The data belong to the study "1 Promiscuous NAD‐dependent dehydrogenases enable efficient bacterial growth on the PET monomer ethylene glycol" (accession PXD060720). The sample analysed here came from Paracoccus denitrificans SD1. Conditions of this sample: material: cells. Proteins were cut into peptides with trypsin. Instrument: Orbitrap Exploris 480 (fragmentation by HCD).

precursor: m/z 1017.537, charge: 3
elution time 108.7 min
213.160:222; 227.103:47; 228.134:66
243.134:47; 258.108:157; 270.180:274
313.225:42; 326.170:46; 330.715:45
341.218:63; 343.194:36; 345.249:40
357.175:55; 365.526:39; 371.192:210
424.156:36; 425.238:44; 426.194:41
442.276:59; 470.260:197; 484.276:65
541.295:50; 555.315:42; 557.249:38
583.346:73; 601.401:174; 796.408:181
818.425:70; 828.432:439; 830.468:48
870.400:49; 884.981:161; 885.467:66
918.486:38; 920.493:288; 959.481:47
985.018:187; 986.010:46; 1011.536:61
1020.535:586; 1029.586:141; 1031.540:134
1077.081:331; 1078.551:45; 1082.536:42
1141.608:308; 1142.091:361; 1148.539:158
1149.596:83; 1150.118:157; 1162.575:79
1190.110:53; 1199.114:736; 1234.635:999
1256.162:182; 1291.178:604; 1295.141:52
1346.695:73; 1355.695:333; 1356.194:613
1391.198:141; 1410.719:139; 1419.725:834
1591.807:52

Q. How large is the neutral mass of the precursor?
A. (m/z − 1.00728) × 3 = 3049.589 Da.

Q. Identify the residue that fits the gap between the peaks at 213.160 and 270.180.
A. Here the gap is 57.020, a match for glycine (G) with its residue mass of 57.021.

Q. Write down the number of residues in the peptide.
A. Peptide length = 28 residues.

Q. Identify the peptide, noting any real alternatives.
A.
* LVGAELADELAEALPEREDLAEDVTLLR (prob. 99%)

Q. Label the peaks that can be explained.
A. 1234.64: y22^2+; 1419.73: y26^2+; 1199.11: y21^2+; 1356.19: y24^2+ 13C; 1291.18: y23^2+; 1020.54: y18^2+; 828.43: y14^2+; 1355.70: y24^2+; 1077.08: y19^2+; 1141.61: y20^2+; 920.49: y16^2+; 270.18: b3; 213.16: b2; 371.19: GAEL internal; 470.26: b5; 985.02: y17^2+; 601.40: y5; 884.98: y15^2+; 258.11: GAE internal; 1391.20: y25^2+; 1029.59: y9; 1410.72: y26-18^2+; 583.35: b6; 1346.70: y24-18^2+; 228.13: VGA internal; 341.22: b4; 1011.54: b10; 357.18: VGAE internal; 1190.11: y21-18^2+; 243.13: EL internal; 227.10: PE internal; 313.23: a4